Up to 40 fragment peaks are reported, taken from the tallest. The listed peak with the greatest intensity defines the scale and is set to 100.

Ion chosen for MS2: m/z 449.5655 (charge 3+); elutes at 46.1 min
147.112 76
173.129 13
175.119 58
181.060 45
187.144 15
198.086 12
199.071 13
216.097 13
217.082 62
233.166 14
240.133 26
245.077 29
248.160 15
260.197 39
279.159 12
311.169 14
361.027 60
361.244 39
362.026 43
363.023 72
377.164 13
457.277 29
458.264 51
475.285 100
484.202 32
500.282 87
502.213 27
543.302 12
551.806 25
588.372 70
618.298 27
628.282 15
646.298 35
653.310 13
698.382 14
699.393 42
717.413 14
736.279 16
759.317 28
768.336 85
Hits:
1. DEKEQELNTLK | 0.99
Modifications: none | Calculated monoisotopic mass: 1345.6725 Da | Intensity explained: 46% | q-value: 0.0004 | Observed mass: 1345.675 Da | Residues whose order the peaks leave open: D1-E2, K3-E4
What each peak is: 147.112 (y1+); 198.086 (int. NT-H2O); 216.097 (int. NT); 217.082 (a2+); 245.077 (b2+); 260.197 (y2+); 361.244 (y3+); 457.277 (y4-H2O+); 458.264 (y4-NH3+); 475.285 (y4+); 484.202 (b4-H2O+); 502.213 (b4+); 551.806 (y9++); 588.372 (y5+); 717.413 (y6+); 759.317 (b6+)

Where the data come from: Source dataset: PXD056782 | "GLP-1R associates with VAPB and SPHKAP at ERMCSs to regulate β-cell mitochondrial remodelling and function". Sample organism: Rattus norvegicus. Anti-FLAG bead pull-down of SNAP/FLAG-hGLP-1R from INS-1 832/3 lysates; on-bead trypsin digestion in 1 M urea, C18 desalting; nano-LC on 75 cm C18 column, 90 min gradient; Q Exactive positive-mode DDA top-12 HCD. Conditions of this sample: material: beta cell line (insulinoma cells); extract: anti-FLAG co-immunoprecipitate, on-bead tryptic digest. Digestion enzyme: trypsin. Spectra from Q Exactive, fragmentation method HCD.